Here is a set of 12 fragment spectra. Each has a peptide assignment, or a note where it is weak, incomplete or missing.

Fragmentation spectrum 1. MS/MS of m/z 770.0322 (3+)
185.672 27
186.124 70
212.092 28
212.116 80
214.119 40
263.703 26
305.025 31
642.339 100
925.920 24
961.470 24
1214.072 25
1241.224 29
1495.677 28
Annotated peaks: y6 (642.34); b2 (214.12); a2 (186.12)
Rank 1: NVLIEMHGNNGSIDGDPPAAMR, probability 60%; else something unlisted, probability 40%

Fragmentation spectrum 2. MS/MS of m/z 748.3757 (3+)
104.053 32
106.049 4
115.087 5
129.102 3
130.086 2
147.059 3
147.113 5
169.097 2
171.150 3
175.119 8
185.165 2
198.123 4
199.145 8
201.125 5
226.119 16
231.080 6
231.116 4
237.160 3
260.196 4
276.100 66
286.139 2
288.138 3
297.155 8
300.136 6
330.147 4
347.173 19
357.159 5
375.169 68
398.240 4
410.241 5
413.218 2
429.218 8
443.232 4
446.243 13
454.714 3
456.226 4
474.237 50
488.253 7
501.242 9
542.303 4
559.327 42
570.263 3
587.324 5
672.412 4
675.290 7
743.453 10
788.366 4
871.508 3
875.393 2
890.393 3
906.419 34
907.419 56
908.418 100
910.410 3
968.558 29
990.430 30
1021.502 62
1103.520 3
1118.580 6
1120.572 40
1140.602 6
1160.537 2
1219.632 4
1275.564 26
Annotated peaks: y1 (147.11); y2 (260.20); y5 (559.33); y6 (672.41); y7 (743.45); y8 (871.51); y9 (968.56); y10 2+ (542.30); y11 (1140.60); b5 (501.24); b6 (675.29); b7 (788.37); b8 (875.39); b9 (990.43); b10 (1103.52); b11 (1160.54); b12 (1275.56); y1-H2O (129.10); y1-NH3 (130.09); internal-DIG (286.14); internal-PQA (297.16); internal-PAM (300.14); internal-C[+71.0371]LS-H2O (357.16); internal-C[+71.0371]LS (375.17); internal-PQAI (410.24); immonium M (104.05)
Rank 1: RTAGDC[+71.0371]LSDIGDPQAIPAMIK, probability 90%

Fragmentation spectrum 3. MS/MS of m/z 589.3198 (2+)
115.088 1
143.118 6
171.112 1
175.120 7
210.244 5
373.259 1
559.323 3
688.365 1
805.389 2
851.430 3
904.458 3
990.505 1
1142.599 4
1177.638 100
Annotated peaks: y1 (175.12); y3 (373.26); y5 (559.32); y6 (688.37); y7 (851.43); b2 (171.11); b7 (805.39); b8 (904.46); y8-NH3 (990.51); a2 (143.12); precursor (1177.64)
Rank 1: GIRYEGEVVR, probability 99%
Share of listed intensity explained: 92%

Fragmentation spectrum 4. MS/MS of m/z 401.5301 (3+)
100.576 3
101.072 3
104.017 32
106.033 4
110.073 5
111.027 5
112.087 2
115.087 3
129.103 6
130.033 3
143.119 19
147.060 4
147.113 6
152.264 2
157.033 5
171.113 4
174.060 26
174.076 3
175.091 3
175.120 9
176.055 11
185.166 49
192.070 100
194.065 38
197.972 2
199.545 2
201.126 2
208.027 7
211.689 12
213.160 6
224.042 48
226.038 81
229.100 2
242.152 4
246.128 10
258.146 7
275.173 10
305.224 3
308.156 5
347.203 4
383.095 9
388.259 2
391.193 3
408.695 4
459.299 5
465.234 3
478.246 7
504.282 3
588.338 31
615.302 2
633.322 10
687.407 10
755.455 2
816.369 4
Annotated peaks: y1 (175.12); y3 (347.20); y4 (478.25); y5 (615.30); y5 2+ (308.16); y7 (816.37); y7 2+ (408.70); y8 2+ (465.23); a1 (147.06); a2 (246.13); immonium H (110.07); immonium R-NH3 (112.09)
Rank 1: C[+71.0371]VLSNHMTAR, probability 90%

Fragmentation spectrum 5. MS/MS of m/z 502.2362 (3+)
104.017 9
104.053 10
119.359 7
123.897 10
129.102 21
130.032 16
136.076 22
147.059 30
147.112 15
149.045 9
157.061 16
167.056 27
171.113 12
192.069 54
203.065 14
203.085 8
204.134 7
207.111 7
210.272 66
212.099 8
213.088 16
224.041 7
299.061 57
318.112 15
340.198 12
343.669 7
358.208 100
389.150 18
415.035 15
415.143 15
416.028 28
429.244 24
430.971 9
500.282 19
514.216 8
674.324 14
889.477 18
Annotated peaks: y1 (147.11); y2 (204.13); y4 (358.21); y5 (429.24); y6 (500.28); y7 (674.32); b2 (203.07); y1-H2O (129.10); y4-H2O (340.20); b4-H2O (415.14); b5-H2O (514.22)
Rank 1: SDETVLDAC[+71.0371]AAPGGK, probability 90%

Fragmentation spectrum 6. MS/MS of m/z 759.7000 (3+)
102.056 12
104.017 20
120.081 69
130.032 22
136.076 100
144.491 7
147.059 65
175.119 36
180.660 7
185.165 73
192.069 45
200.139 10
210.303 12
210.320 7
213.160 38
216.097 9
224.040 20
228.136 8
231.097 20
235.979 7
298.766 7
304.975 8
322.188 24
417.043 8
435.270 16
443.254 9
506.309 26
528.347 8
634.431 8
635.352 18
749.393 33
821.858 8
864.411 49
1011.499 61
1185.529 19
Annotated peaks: y1 (175.12); y2 (322.19); y3 (435.27); y4 (506.31); y5 (635.35); y6 (749.39); y8 (1011.50); y9 (1185.53); b2 (213.16); b4 (443.25); a2 (185.17); internal-IN-CO (200.14); internal-NT (216.10); internal-IN (228.14); internal-TE (231.10); immonium E (102.06); immonium F (120.08); immonium Y (136.08)
Rank 1: LVTEINTGTYC[+71.0371]FDNEALFR, probability 90%

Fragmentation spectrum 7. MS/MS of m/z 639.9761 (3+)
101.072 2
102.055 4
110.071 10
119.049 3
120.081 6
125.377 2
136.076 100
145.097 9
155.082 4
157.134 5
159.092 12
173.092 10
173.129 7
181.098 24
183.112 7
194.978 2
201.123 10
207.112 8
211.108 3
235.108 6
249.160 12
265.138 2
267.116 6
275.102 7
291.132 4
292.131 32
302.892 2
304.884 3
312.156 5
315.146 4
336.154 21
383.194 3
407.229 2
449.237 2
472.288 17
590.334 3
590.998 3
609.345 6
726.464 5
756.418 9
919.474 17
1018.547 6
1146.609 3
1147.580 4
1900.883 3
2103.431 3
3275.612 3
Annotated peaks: y4 (472.29); y5 (609.35); y6 (756.42); y7 (919.47); y8 (1018.55); y9 (1146.61); b2 (292.13); b2-NH3 (275.10); internal-VT-CO (173.13); internal-VT-H2O (183.11); internal-VT (201.12); internal-WQ (315.15); immonium Q (101.07); immonium H (110.07); immonium F (120.08); immonium Y (136.08); immonium W (159.09)
Rank 1: YQMYWQVYFHPVTR, probability 99%
Share of listed intensity explained: 61%

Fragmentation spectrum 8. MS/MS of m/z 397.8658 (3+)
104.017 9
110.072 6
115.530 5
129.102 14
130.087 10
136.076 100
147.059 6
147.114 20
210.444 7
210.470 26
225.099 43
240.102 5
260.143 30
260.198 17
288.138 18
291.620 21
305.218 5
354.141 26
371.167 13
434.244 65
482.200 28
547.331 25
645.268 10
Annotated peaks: y1 (147.11); y2 (260.20); y3 (434.24); y4 (547.33); b2 (225.10); b3 (354.14); b4 (482.20); b5 (645.27); y1-H2O (129.10); y1-NH3 (130.09); b6-NH3 2+ (371.17); internal-LC[+71.0371]-CO (260.14); internal-LC[+71.0371] (288.14); immonium H (110.07); immonium Y (136.08)
Rank 1: SHEQYLC[+71.0371]LK, probability 90%

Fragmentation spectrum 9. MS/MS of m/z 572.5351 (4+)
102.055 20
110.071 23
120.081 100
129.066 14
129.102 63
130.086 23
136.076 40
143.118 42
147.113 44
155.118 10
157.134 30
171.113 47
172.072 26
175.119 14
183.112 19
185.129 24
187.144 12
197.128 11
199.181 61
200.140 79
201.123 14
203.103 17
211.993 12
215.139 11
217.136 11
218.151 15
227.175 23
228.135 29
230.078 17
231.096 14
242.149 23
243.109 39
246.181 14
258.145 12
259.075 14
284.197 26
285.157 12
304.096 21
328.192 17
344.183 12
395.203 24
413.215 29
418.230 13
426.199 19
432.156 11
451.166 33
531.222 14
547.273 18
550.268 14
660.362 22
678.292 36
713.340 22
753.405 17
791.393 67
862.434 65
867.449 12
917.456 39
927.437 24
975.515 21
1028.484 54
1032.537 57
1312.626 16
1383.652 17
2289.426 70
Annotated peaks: y1 (147.11); y3 (413.22); y4 (550.27); y5 (713.34); y7 (927.44); y8 (1028.48); y11 (1312.63); y12 (1383.65); b2 (228.14); b4 (531.22); b5 (678.29); b8 (975.52); b9 (1032.54); y1-H2O (129.10); y1-NH3 (130.09); y2-H2O (258.15); y3-H2O (395.20); a2 (200.14); internal-IAG (242.15); internal-AGN (243.11); internal-GNL (285.16); internal-QC[+71.0371]E (432.16); internal-C[+71.0371]EF (451.17); immonium E (102.06); immonium H (110.07); immonium F (120.08); immonium Y (136.08)
Rank 1: VQC[+71.0371]EFIIAGNLTDVYHHEK, probability 90%

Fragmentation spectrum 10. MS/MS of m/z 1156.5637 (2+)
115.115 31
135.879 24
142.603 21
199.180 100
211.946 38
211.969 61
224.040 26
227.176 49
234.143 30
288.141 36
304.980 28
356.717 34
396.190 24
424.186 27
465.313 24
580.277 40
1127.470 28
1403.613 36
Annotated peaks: y2 (234.14); y5 (580.28); y10 (1127.47); y12 (1403.61); b2 (227.18); a2 (199.18)
Rank 1: LIEPTAGNIYIDGDM(ox)ITNMSK, probability 90%
Share of listed intensity explained: 43%

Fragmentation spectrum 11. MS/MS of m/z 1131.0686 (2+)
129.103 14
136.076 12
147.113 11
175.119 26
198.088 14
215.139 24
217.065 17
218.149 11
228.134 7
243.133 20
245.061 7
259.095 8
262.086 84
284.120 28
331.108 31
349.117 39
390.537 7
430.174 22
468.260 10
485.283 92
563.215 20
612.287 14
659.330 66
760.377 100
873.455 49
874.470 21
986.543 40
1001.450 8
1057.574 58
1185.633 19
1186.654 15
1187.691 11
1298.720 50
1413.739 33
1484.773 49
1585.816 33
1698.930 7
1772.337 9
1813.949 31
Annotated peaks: y1 (175.12); y4 (485.28); y5 (659.33); y6 (760.38); y7 (873.46); y8 (986.54); y9 (1057.57); y10 (1185.63); y11 (1298.72); y12 (1413.74); y13 (1484.77); y14 (1585.82); y15 (1698.93); y16 (1813.95); b2 (262.09); b3 (349.12); b5 (563.22); y4-NH3 (468.26); b2-CH4SO (198.09); b2-NH3 (245.06); b3-H2O (331.11); b4-H2O (430.17); internal-LT (215.14)
Rank 1: M[+15.9949]NSVDLTADLQALLTC[+71.0371]PNVR, probability 90%

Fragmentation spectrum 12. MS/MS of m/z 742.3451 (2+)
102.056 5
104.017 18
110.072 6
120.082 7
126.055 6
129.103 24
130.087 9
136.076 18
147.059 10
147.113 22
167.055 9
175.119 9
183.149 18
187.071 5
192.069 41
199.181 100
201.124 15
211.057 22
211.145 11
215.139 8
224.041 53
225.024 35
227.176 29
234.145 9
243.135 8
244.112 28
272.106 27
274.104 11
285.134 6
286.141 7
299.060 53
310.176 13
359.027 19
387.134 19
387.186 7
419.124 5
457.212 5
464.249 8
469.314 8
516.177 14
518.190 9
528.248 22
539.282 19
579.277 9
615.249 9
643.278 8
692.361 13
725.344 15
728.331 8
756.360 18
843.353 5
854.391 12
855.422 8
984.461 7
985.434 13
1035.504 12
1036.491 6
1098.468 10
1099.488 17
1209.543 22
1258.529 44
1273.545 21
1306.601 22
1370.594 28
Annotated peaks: y1 (147.11); y2 (310.18); y3 (457.21); y4 (528.25); y5 (643.28); y6 (756.36); y7 (855.42); y8 (984.46); y9 (1099.49); y10 (1273.55); y11 (1370.59); b2 (211.15); b6 (728.33); y1-H2O (129.10); y1-NH3 (130.09); y4-CH4SO (464.25); y5-CH4SO (579.28); y6-CH4SO (692.36); y9-CH4SO (1035.50); y10-CH4SO (1209.54); y11-CH4SO (1306.60); a2 (183.15); internal-PC[+71.0371]D (387.13); internal-C[+71.0371]DE (419.12); internal-PC[+71.0371]DE (516.18); internal-C[+71.0371]DEV (518.19); internal-PC[+71.0371]DEV (615.25); immonium E (102.06); immonium Y (136.08)
Rank 1: IPC[+71.0371]DEVIDAM[+15.9949]YK, probability 90%

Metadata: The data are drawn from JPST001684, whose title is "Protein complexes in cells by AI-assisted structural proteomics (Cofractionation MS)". Sample origin: Bacillus subtilis subsp. subtilis str. 168. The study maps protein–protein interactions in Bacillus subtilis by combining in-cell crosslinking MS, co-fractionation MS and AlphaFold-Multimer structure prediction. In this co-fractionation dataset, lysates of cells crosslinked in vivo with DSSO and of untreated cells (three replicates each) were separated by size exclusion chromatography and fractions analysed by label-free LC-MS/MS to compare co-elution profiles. The peptides result from digestion with trypsin. Which instrument? Q Exactive.